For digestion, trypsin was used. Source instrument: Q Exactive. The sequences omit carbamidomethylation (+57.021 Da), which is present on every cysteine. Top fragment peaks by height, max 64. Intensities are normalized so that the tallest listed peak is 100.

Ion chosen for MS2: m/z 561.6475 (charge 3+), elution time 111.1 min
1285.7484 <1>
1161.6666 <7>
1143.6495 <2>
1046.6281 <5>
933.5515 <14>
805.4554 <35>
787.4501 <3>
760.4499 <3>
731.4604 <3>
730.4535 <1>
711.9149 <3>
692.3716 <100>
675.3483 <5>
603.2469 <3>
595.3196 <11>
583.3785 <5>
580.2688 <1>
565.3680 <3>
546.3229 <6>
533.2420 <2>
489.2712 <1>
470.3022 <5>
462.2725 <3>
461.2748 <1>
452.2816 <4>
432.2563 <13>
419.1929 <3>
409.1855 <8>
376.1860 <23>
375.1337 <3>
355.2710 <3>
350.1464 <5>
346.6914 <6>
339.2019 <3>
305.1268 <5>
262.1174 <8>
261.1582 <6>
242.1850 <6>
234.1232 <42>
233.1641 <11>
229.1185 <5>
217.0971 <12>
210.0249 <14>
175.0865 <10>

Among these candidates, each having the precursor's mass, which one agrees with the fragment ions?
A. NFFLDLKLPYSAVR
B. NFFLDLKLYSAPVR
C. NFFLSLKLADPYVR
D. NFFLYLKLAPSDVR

NFFLDLKLPYSAVR (A). The b and y ion matches total 10 for A, 8 for B, 3 for C and 3 for D.

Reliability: 0.99
Explained peaks: 692.3716: y6, 234.1232: a2, 805.4554: y7, 376.1860: internal FLD, 933.5515: y8, 432.2563: y4, 233.1641: internal FL-CO, 595.3196: y5, 409.1855: b3, 262.1174: b2, 1161.6666: y10, 346.6914: y6²⁺, 242.1850: internal LK, 261.1582: internal FL, 675.3483: y6-NH3, 1046.6281: y9, 229.1185: internal LD, 355.2710: internal LKL, 419.1929: internal PYSA, 787.4501: y7-H2O, 1143.6495: y10-H2O, 489.2712: internal FLDL